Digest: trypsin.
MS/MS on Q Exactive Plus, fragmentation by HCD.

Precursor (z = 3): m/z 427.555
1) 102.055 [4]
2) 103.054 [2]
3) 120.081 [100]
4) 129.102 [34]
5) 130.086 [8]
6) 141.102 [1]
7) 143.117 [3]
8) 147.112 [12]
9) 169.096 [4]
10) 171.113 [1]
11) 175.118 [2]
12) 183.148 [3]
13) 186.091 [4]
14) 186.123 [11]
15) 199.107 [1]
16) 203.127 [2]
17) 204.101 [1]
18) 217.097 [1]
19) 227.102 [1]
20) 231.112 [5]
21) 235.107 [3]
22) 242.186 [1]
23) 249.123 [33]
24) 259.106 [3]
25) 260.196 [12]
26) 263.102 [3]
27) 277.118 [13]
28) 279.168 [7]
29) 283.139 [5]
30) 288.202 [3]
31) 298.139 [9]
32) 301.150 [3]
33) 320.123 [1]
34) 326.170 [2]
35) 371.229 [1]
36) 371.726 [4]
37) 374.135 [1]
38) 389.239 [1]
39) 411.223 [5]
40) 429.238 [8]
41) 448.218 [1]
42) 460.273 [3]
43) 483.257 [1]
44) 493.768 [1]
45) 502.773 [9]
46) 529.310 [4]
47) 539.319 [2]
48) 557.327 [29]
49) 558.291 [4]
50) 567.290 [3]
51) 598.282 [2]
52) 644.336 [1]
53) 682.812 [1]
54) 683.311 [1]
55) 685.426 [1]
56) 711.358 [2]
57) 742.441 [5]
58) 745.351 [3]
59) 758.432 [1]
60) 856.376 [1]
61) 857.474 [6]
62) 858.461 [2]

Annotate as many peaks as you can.
mz,ion
102.055,imm E
120.081,imm F
129.102,y1-H2O
130.086,y1-NH3
141.102,int PA-CO
147.112,y1
169.096,int PA
186.123,int GK
235.107,int FN[Deamidated]-CO
242.186,y2-H2O
249.123,a2
259.106,b2-H2O
260.196,y2
263.102,int FN[Deamidated]
277.118,b2
279.168,y5++
298.139,int PAE
301.150,int N[Deamidated]GK
320.123,int FN[Deamidated]G
371.229,y3-H2O
371.726,y7++
389.239,y3
411.223,int PAEL
429.238,y8++
448.218,int FN[Deamidated]GK
460.273,y4
493.768,y9-H2O++
502.773,y9++
539.319,y5-H2O
557.327,y5
558.291,y10-H2O++
567.290,y10++
685.426,y6
742.441,y7
857.474,y8

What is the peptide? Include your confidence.
1. FEFN[Deamidated]GKPAELK (99%)

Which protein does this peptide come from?
aconitate hydratase (AXG93_1409s1050, A0A176WHX0), residues 653 to 663.

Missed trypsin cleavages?
No missed cleavages.

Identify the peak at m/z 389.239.
The m/z 389.239 peak is y3, meaning the last 3 residues (ELK), charge 1+.

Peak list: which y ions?
y1, y2, y3, y4, y5, y6, y7, y8, y9 and y10.